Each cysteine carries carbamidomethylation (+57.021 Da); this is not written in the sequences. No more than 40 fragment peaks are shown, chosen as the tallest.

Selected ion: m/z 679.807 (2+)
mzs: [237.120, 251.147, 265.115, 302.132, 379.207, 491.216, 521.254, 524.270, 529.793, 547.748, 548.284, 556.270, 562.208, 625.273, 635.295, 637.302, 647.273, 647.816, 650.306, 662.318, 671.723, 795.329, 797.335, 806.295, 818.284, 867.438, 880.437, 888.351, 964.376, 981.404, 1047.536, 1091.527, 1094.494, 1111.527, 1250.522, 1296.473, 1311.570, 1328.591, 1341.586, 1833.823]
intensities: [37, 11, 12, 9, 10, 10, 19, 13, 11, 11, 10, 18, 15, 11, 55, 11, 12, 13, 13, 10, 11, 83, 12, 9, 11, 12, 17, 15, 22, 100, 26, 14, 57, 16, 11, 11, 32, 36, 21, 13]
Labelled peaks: {"a2": 237.12, "b2": 265.12, "y3-NH3": 302.13, "y8 2+": 491.22, "y5": 521.25, "y9 2+": 547.75, "int WCNT": 562.21, "y6": 635.30, "y7": 795.33, "y8-NH3": 964.38, "y8": 981.40, "y9": 1094.49}
Possible peptides:
1) TYLWCNTTDGK, probability 99%
Mods: only the fixed ones; Formula: C59H87N15O20S; Calculated mass: 1357.5973 Da; Explained intensity: 51%; Bonds covered: 5 of 10; Observed mass: 1357.599 Da; Residues the ladder does not order: T1-Y2, T7-K11

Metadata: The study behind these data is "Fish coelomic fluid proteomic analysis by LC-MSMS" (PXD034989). Proteins were proteolysed with trypsin. MS instrument: timsTOF Pro.